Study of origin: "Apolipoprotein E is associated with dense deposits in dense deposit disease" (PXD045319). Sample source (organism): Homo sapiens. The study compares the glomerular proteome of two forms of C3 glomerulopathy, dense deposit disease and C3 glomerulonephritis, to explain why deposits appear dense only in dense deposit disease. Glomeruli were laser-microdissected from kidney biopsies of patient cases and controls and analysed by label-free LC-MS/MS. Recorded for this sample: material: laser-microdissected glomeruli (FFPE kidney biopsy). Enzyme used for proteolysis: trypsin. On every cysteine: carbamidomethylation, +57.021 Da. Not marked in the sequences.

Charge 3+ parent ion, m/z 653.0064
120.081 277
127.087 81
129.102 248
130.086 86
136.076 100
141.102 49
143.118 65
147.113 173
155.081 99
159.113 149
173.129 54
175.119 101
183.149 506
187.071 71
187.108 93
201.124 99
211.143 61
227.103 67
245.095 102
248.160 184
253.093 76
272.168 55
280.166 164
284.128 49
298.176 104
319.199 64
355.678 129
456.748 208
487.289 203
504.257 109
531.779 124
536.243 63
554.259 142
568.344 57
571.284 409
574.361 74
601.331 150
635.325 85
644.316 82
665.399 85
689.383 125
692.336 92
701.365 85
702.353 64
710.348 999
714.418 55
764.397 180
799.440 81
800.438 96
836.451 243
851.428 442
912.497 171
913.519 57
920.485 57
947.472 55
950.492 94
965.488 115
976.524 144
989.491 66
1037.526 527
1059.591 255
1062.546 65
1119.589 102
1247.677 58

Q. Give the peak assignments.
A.
147.113 y1
319.199 y3
487.289 y5
601.331 y6
764.397 y7
851.428 y8
950.492 y9
1037.526 y10
1247.677 y12
253.093 b2
554.259 b5
710.348 b6
355.678 b6²⁺
920.485 b8
504.257 b9²⁺
129.102 y1-H2O
130.086 y1-NH3
201.124 y2-NH3
187.108 y4-NH3²⁺
536.243 b5-H2O
692.336 b6-H2O
183.149 int PI-CO
211.143 int PI
280.166 int PIS-H2O
298.176 int PIS
136.076 imm(Y)

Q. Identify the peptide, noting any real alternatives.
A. HDTSLK(+27.99)PISVSYNPATAK 90%

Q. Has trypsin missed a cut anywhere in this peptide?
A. None were missed.